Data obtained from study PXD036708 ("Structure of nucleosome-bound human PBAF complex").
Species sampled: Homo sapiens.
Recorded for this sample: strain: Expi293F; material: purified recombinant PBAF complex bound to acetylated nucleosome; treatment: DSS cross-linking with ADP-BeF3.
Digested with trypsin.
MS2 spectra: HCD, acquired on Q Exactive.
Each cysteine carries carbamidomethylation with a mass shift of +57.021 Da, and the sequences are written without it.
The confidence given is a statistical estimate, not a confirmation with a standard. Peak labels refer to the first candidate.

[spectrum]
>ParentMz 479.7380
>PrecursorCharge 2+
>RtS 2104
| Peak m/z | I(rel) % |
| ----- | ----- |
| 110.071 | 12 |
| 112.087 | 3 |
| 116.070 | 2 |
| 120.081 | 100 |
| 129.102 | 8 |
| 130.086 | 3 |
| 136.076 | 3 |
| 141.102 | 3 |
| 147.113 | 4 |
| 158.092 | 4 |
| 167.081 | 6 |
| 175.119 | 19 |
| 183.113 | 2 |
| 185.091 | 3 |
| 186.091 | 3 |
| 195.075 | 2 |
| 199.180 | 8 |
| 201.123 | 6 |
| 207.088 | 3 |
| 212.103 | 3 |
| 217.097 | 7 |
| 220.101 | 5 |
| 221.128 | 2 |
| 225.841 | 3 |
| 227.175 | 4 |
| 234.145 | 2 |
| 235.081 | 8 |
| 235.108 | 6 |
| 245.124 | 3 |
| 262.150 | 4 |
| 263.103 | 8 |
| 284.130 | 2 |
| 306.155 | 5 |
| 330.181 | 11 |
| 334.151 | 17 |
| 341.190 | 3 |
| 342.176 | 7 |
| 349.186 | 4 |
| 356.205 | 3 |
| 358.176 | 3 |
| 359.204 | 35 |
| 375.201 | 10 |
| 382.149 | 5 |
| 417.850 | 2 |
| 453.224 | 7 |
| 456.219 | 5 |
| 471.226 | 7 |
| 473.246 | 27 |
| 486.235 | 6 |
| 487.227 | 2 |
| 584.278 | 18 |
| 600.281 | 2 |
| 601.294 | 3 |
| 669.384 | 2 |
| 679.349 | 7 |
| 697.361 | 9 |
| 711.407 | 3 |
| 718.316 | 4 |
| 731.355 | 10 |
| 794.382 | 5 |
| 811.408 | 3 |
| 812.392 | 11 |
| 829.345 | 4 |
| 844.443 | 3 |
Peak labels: imm R-NH3 at 112.087, imm F at 120.081, y1-NH3 at 158.092, internal PS-H2O at 167.081, y1 at 175.119, internal PS at 185.091, internal NP at 212.103, a2 at 217.097, y2-NH3 at 245.124, y2 at 262.150, a3 at 330.181, y3-H2O at 341.190, y3-NH3 at 342.176, y6-NH3 2+ at 349.186, b3 at 358.176, y3 at 359.204, y4-NH3 at 456.219, parent-NH3 2+ at 471.226, y4 at 473.246, b4 at 486.235, y5-NH3 at 584.278, b5 at 600.281, y6-NH3 at 697.361, y7-NH3 at 794.382, y7 at 811.408
Assignment: FD[Dehydrated]LQNPSR (0.60); alternatively something unlisted (0.40)